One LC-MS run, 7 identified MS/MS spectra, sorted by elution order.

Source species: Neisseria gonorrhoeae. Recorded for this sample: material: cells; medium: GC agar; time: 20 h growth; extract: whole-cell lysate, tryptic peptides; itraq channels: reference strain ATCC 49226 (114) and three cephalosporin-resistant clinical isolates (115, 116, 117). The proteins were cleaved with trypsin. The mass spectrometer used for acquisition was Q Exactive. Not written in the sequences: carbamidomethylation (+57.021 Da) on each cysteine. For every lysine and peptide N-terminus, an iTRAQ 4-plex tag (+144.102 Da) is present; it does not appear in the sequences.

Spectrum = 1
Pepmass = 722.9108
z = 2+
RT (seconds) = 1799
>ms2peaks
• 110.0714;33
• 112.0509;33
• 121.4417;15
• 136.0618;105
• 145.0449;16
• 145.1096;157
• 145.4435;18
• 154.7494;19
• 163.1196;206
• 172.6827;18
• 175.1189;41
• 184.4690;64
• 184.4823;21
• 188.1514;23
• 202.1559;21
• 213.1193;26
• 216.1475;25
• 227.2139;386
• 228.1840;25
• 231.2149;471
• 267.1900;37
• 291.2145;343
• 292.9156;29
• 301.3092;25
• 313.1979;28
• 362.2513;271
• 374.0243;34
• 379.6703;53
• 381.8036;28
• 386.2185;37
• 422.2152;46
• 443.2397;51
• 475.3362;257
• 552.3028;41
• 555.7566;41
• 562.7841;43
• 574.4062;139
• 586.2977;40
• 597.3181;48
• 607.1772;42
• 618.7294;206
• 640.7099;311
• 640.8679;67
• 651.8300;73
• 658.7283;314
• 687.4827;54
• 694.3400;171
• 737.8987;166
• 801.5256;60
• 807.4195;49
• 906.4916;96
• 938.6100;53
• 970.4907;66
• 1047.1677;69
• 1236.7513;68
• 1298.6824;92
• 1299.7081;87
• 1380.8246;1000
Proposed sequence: ASM[+15.9949]GHNLVIAK
Estimated probability: 99%
Also possible: -
Modified residues: oxidation on M3
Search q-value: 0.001
Identified fragments:
- 291.2145: y(1)
- 362.2513: y(2)
- 475.3362: y(3)
- 574.4062: y(4)
- 687.4827: y(5)
- 801.5256: y(6)
- 216.1475: b(1)
- 379.6703: b(6)++
- 970.4907: b(8)
- 386.2185: b(3)-CH4SO
- 443.2397: b(4)-CH4SO
- 694.3400: b(6)-CH4SO
- 807.4195: b(7)-CH4SO
- 906.4916: b(8)-CH4SO
- 188.1514: a(1)
- 422.2152: a(3)
- 110.0714: Imm-H
- 145.1096: cleaved tag

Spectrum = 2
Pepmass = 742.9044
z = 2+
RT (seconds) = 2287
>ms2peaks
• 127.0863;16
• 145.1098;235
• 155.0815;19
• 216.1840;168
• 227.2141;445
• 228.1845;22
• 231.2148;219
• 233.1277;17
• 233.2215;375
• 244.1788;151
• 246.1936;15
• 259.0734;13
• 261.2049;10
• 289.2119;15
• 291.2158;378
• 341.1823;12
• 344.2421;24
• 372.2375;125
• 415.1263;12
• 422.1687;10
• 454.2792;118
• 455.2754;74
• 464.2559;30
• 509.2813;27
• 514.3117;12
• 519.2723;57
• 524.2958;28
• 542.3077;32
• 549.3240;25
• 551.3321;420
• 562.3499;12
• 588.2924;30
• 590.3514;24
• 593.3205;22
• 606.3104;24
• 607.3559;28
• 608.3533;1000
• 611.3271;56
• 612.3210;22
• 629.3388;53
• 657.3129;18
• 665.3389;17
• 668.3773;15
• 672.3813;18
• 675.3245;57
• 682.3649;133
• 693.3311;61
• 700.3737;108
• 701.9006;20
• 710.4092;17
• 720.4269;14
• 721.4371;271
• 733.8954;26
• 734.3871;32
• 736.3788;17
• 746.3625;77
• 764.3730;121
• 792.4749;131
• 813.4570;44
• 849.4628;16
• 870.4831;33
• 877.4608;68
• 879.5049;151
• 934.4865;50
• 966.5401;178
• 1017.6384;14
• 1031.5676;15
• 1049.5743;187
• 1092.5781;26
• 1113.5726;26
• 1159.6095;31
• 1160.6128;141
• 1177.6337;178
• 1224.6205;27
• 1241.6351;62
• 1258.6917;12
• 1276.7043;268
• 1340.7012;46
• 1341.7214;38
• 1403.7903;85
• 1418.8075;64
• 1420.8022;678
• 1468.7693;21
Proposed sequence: VQM[+15.9949]SSAIGPYK
Estimated probability: 99%
Also possible: -
Modified residues: oxidation on M3
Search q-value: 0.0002
Identified fragments:
- 291.2158: y(1)
- 454.2792: y(2)
- 551.3321: y(3)
- 608.3533: y(4)
- 721.4371: y(5)
- 792.4749: y(6)
- 879.5049: y(7)
- 966.5401: y(8)
- 1113.5726: y(9)
- 1241.6351: y(10)
- 244.1788: b(1)
- 372.2375: b(2)
- 519.2723: b(3)
- 606.3104: b(4)
- 693.3311: b(5)
- 764.3730: b(6)
- 877.4608: b(7)
- 934.4865: b(8)
- 1049.5743: y(9)-CH4SO
- 1177.6337: y(10)-CH4SO
- 612.3210: y(10)-H2O++
- 455.2754: b(3)-CH4SO
- 542.3077: b(4)-CH4SO
- 588.2924: b(4)-H2O
- 629.3388: b(5)-CH4SO
- 675.3245: b(5)-H2O
- 700.3737: b(6)-CH4SO
- 746.3625: b(6)-H2O
- 813.4570: b(7)-CH4SO
- 870.4831: b(8)-CH4SO
- 216.1840: a(1)
- 344.2421: a(2)
- 665.3389: a(5)
- 736.3788: a(6)
- 849.4628: a(7)
- 733.8954: prec-H2O++
- 734.3871: prec-NH3++
- 127.0863: int(GP-CO)
- 155.0815: int(GP)
- 145.1098: cleaved tag

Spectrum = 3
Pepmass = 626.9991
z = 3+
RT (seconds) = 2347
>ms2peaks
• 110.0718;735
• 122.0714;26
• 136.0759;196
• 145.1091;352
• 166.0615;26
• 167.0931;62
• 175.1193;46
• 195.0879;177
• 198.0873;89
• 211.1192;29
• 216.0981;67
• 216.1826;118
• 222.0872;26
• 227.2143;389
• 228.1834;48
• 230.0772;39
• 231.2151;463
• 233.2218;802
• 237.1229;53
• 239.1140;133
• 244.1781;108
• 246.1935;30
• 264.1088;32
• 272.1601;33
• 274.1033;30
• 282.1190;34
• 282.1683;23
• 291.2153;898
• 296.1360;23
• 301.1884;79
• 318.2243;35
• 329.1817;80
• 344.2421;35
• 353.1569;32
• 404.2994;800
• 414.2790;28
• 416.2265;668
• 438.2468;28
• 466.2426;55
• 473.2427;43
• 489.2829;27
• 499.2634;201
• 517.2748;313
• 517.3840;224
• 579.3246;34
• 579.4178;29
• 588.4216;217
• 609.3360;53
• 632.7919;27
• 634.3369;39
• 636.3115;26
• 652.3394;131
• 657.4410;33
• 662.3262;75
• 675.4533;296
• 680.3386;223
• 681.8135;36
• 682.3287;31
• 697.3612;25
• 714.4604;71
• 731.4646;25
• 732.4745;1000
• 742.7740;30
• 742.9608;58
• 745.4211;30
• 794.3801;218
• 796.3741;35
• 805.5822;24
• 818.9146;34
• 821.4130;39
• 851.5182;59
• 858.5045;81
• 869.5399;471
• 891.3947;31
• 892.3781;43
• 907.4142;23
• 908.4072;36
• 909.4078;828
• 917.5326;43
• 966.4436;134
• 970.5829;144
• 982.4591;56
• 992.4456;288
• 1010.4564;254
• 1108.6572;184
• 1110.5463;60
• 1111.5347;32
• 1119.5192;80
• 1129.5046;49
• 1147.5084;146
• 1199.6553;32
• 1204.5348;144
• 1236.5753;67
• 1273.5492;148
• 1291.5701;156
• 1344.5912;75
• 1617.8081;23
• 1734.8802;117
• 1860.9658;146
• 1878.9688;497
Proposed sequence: VGDTYNDTHGSAIIK
Estimated probability: 99%
Also possible: -
Modified residues: only the fixed ones
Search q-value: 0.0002
Identified fragments:
- 291.2153: y(1)
- 404.2994: y(2)
- 517.3840: y(3)
- 588.4216: y(4)
- 675.4533: y(5)
- 732.4745: y(6)
- 869.5399: y(7)
- 970.5829: y(8)
- 1199.6553: y(10)
- 244.1781: b(1)
- 416.2265: b(3)
- 517.2748: b(4)
- 680.3386: b(5)
- 794.3801: b(6)
- 909.4078: b(7)
- 1010.4564: b(8)
- 1147.5084: b(9)
- 1204.5348: b(10)
- 1291.5701: b(11)
- 681.8135: b(12)++
- 657.4410: y(5)-H2O
- 714.4604: y(6)-H2O
- 851.5182: y(7)-H2O
- 1617.8081: y(14)-H2O
- 499.2634: b(4)-H2O
- 662.3262: b(5)-H2O
- 891.3947: b(7)-H2O
- 892.3781: b(7)-NH3
- 992.4456: b(8)-H2O
- 1129.5046: b(9)-H2O
- 1273.5492: b(11)-H2O
- 1344.5912: b(12)-H2O
- 216.1826: a(1)
- 489.2829: a(4)
- 652.3394: a(5)
- 982.4591: a(8)
- 1119.5192: a(9)
- 167.0931: int(HG-CO)
- 195.0879: int(HG)
- 198.0873: int(GSA-H2O)
- 211.1192: int(TH-CO)
- 216.0981: int(GSA)
- 230.0772: int(ND)
- 239.1140: int(TH)
- 264.1088: int(HGS-H2O)
- 272.1601: int(SAI)
- 274.1033: int(GDT)
- 282.1190: int(HGS)
- 296.1360: int(THG)
- 329.1817: int(GSAI)
- 353.1569: int(HGSA)
- 110.0718: Imm-H
- 136.0759: Imm-Y
- 145.1091: cleaved tag

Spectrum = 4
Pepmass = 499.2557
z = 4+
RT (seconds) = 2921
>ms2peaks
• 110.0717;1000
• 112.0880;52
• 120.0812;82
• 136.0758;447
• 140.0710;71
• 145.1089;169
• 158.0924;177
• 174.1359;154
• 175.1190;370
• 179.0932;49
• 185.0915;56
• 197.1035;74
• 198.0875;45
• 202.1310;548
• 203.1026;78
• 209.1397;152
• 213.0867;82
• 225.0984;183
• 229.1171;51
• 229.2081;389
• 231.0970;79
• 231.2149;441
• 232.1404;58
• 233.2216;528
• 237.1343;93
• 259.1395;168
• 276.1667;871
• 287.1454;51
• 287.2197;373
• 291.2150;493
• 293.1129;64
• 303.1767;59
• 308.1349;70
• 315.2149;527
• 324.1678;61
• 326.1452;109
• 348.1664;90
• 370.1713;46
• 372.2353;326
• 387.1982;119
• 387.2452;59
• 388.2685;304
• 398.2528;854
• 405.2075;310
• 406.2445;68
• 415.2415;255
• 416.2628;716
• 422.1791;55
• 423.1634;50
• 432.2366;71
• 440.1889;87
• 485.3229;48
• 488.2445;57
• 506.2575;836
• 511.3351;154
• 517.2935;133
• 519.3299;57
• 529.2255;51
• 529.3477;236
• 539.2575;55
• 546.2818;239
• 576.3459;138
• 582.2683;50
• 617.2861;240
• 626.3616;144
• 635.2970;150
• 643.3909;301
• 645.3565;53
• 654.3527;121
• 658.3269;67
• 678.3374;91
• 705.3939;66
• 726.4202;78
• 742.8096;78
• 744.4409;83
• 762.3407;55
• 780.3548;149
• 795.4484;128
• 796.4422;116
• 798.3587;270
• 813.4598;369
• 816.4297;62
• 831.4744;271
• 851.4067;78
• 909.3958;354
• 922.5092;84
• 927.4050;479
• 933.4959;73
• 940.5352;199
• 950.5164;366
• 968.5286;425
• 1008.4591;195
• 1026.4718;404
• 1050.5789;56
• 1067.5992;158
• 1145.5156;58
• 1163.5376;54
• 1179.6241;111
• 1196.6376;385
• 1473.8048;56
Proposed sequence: GITINTSHVEYETETR
Estimated probability: 99%
Also possible: -
Modified residues: only the fixed ones
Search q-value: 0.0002
Identified fragments:
- 175.1190: y(1)
- 276.1667: y(2)
- 405.2075: y(3)
- 506.2575: y(4)
- 635.2970: y(5)
- 798.3587: y(6)
- 927.4050: y(7)
- 1026.4718: y(8)
- 1163.5376: y(9)
- 582.2683: y(9)++
- 202.1310: b(1)
- 315.2149: b(2)
- 416.2628: b(3)
- 529.3477: b(4)
- 643.3909: b(5)
- 744.4409: b(6)
- 831.4744: b(7)
- 968.5286: b(8)
- 1067.5992: b(9)
- 1196.6376: b(10)
- 158.0924: y(1)-NH3
- 259.1395: y(2)-NH3
- 387.1982: y(3)-H2O
- 488.2445: y(4)-H2O
- 617.2861: y(5)-H2O
- 780.3548: y(6)-H2O
- 909.3958: y(7)-H2O
- 1008.4591: y(8)-H2O
- 1145.5156: y(9)-H2O
- 398.2528: b(3)-H2O
- 511.3351: b(4)-H2O
- 626.3616: b(5)-NH3
- 726.4202: b(6)-H2O
- 813.4598: b(7)-H2O
- 950.5164: b(8)-H2O
- 1050.5789: b(9)-NH3
- 1179.6241: b(10)-NH3
- 851.4067: b(14)-NH3++
- 174.1359: a(1)
- 287.2197: a(2)
- 388.2685: a(3)
- 940.5352: a(8)
- 197.1035: int(SH-CO)
- 203.1026: int(ET-CO)
- 209.1397: int(HV-CO)
- 213.0867: int(ET-H2O)
- 225.0984: int(SH)
- 229.1171: int(VE)
- 231.0970: int(ET)
- 237.1343: int(HV)
- 293.1129: int(EY)
- 308.1349: int(TSH-H2O)
- 324.1678: int(SHV)
- 326.1452: int(TSH)
- 440.1889: int(NTSH)
- 110.0717: Imm-H
- 112.0880: Imm-R-NH3
- 136.0758: Imm-Y
- 145.1089: cleaved tag

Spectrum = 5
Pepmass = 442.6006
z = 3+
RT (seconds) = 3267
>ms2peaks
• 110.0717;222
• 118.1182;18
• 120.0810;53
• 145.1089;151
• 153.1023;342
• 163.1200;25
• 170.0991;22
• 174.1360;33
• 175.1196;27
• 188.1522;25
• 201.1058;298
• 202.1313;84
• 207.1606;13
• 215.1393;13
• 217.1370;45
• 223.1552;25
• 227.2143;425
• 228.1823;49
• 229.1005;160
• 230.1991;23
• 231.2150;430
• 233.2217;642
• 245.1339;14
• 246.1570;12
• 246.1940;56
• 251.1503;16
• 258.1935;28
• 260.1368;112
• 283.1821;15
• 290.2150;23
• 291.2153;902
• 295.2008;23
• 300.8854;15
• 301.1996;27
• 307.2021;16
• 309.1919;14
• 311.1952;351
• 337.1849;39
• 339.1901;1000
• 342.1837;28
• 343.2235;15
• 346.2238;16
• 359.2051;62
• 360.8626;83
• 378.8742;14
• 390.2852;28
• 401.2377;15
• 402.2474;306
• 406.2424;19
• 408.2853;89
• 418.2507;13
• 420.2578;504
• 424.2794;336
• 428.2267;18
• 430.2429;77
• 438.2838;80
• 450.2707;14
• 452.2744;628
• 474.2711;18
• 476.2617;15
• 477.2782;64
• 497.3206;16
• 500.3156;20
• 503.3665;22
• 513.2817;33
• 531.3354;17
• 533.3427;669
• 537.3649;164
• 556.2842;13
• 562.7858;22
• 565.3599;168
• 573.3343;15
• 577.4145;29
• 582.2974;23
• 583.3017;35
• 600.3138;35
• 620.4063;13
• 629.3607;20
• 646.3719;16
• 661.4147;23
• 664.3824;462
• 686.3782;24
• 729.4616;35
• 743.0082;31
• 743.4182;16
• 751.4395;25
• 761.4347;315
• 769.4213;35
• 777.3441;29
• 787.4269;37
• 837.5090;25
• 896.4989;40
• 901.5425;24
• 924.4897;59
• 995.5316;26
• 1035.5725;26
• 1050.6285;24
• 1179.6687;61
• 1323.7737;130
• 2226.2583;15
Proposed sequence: GHLIPMLEK
Estimated probability: 99%
Also possible: -
Modified residues: only the fixed ones
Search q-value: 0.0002
Identified fragments:
- 291.2153: y(1)
- 420.2578: y(2)
- 533.3427: y(3)
- 664.3824: y(4)
- 761.4347: y(5)
- 202.1313: b(1)
- 339.1901: b(2)
- 170.0991: b(2)++
- 452.2744: b(3)
- 565.3599: b(4)
- 283.1821: b(4)++
- 1035.5725: b(8)
- 402.2474: y(2)-H2O
- 646.3719: y(4)-H2O
- 743.4182: y(5)-H2O
- 174.1360: a(1)
- 311.1952: a(2)
- 424.2794: a(3)
- 537.3649: a(4)
- 201.1058: int(PM-CO)
- 217.1370: int(ML-CO)
- 223.1552: int(HL-CO)
- 229.1005: int(PM)
- 245.1339: int(ML)
- 251.1503: int(HL)
- 342.1837: int(IPM)
- 110.0717: Imm-H
- 145.1089: cleaved tag

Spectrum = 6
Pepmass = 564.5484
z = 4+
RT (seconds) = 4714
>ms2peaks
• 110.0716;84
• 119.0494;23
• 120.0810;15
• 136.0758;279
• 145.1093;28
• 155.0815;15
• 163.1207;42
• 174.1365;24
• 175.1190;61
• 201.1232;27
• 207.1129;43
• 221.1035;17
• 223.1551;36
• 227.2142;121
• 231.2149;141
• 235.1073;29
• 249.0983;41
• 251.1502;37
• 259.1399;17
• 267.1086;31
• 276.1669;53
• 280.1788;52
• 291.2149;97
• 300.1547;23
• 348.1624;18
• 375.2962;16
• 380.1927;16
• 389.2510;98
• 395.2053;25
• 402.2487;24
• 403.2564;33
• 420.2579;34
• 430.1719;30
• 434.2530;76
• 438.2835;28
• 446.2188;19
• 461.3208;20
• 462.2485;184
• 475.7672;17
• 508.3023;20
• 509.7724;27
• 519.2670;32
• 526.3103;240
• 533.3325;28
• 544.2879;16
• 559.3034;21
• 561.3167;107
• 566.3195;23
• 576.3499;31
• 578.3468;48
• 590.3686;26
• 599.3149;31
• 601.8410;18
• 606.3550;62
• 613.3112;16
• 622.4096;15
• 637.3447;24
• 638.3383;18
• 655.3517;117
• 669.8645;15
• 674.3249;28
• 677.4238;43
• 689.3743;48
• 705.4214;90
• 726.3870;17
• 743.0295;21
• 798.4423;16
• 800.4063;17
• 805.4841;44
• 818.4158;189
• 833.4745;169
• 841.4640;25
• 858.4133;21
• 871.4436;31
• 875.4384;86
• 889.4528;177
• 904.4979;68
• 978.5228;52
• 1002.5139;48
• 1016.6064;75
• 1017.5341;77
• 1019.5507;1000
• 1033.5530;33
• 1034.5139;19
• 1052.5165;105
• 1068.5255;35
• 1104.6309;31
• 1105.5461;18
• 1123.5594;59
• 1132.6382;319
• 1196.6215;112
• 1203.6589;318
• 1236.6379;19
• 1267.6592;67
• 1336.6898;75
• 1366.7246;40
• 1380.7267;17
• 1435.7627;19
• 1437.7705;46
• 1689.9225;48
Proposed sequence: MENHLAGLWIAGEVSNLTR
Estimated probability: 90%
Also possible: -
Modified residues: only the fixed ones
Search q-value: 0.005
Identified fragments:
- 175.1190: y(1)
- 276.1669: y(2)
- 389.2510: y(3)
- 1196.6215: b(9)
- 655.3517: b(10)++
- 1380.7267: b(11)
- 1437.7705: b(12)
- 259.1399: y(2)-NH3
- 110.0716: Imm-H
- 145.1093: cleaved tag

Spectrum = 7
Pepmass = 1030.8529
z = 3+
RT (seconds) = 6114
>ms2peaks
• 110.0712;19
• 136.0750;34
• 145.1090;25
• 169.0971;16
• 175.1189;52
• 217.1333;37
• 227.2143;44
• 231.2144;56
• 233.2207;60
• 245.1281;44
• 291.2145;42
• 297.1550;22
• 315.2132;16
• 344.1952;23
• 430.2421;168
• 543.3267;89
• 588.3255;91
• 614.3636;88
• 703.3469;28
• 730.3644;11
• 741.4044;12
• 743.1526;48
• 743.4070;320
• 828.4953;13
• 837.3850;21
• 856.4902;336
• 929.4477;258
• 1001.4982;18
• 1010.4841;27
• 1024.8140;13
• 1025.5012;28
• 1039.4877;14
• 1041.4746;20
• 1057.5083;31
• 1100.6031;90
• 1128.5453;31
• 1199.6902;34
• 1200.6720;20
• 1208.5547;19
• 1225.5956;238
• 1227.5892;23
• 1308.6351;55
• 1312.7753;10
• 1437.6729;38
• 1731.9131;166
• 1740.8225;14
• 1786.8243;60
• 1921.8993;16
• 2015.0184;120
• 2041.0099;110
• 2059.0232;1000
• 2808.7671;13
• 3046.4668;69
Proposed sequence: GLDIAELPFVINYEM[+15.9949]PAQPEDYIHR
Estimated probability: 99%
Also possible: -
Modified residues: oxidation on M15
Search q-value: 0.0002
Identified fragments:
- 175.1189: y(1)
- 588.3255: y(4)
- 703.3469: y(5)
- 929.4477: y(7)
- 1057.5083: y(8)
- 1128.5453: y(9)
- 1225.5956: y(10)
- 315.2132: b(2)
- 430.2421: b(3)
- 543.3267: b(4)
- 614.3636: b(5)
- 743.4070: b(6)
- 856.4902: b(7)
- 1100.6031: b(9)
- 1199.6902: b(10)
- 1312.7753: b(11)
- 1039.4877: y(8)-H2O
- 1308.6351: y(11)-CH4SO
- 1437.6729: y(12)-CH4SO
- 828.4953: a(7)
- 169.0971: int(PA)
- 217.1333: int(PF-CO)
- 245.1281: int(PF)
- 297.1550: int(PAQ)
- 344.1952: int(PFV)
- 110.0712: Imm-H
- 136.0750: Imm-Y
- 145.1090: cleaved tag